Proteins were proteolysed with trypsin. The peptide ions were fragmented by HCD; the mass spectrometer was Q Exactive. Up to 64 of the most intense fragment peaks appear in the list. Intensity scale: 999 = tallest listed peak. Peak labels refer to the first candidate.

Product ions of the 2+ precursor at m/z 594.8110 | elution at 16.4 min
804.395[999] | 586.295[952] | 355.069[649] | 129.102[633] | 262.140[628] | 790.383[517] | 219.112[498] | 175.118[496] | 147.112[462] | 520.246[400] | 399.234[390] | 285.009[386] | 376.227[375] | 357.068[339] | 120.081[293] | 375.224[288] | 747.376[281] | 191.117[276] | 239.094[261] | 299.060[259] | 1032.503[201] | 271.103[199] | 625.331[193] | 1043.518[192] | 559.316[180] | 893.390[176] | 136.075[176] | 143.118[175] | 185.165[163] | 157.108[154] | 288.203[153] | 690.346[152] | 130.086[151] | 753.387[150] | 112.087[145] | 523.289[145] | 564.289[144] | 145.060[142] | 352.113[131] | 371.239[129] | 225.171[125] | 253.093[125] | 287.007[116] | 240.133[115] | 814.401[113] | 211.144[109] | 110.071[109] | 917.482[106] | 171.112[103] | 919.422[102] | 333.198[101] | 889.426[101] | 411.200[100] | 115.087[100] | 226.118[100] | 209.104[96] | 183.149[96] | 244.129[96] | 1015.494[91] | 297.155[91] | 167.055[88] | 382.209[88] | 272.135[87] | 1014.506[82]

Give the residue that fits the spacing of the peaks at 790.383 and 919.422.
They sit 129.039 apart, and that matches glutamate (E) (residue mass 129.043).

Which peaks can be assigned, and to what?
  175.12 y1
  564.29 y4
  790.38 y6
  919.42 y7
  1032.50 y8
  399.23 b3
  625.33 b5
  753.39 b6
  1014.51 b8
  157.11 y1-H2O
  272.14 y2-NH3
  1015.49 y8-NH3
  382.21 b3-NH3
  240.13 b4-NH3^2
  371.24 a3
  586.30 parent-NH3^2
  112.09 immonium R-NH3
  120.08 immonium F

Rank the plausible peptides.
RLEPEQFNR
Match confidence: firm, 99%
Lower-ranked matches: -

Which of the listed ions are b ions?
b3, b5, b6 and b8.

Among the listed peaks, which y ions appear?
y1, y4, y6, y7 and y8.

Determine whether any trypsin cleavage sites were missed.
After R1; 1 in total.